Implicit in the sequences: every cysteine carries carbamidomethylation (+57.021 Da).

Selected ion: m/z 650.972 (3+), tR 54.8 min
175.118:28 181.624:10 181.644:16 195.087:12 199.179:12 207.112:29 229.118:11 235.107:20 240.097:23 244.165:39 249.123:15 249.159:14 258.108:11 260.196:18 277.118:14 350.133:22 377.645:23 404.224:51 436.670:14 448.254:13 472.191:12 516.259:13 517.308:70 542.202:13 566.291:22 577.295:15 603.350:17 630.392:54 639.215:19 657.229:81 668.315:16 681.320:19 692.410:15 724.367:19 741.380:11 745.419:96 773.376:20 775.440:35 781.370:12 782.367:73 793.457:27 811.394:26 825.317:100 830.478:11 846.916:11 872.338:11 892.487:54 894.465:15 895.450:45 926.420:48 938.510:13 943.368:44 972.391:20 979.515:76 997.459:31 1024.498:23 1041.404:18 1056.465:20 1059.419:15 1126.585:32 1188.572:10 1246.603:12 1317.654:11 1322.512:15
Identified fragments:
| m/z | ion |
|---|---|
| 175.12 | y1 +R |
| 404.22 | y3 +TQ |
| 517.31 | y4 +L |
| 630.39 | y5 +I |
| 745.42 | y6 +D |
| 892.49 | y7 +F |
| 979.52 | y8 +S |
| 1126.59 | y9 +F |
| 195.09 | b2 +GH |
| 542.20 | b5 +SEM |
| 657.23 | b6 +D |
| 377.65 | b7++ +P |
| 825.32 | b8 +A |
| 972.39 | b9 +F |
| 1059.42 | b10 +S |
| 639.22 | b6-H2O |
| 1041.40 | b10-H2O |
| 207.11 | internal-FS-CO |
| 229.12 | internal-DI |
| 235.11 | internal-FS |
| 350.13 | internal-SFD |
Call: GHSEMDPAFSFDILTQR, 99%
Modified residues: none
Elemental formula: C85H127N23O28S
Calculated monoisotopic mass: 1949.8942 Da
Explained intensity: 49%
Cleavages seen: 12 of 16
From protein: Intermembrane lipid transfer protein VPS13 (VPS13, Q07878)
Location: 1819-1835
Organism: Saccharomyces cerevisiae
Observed mass: 1949.894 Da

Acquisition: The sample analysed here came from Saccharomyces cerevisiae. Digest: trypsin. Spectra were acquired by HCD fragmentation; the instrument was Orbitrap Eclipse.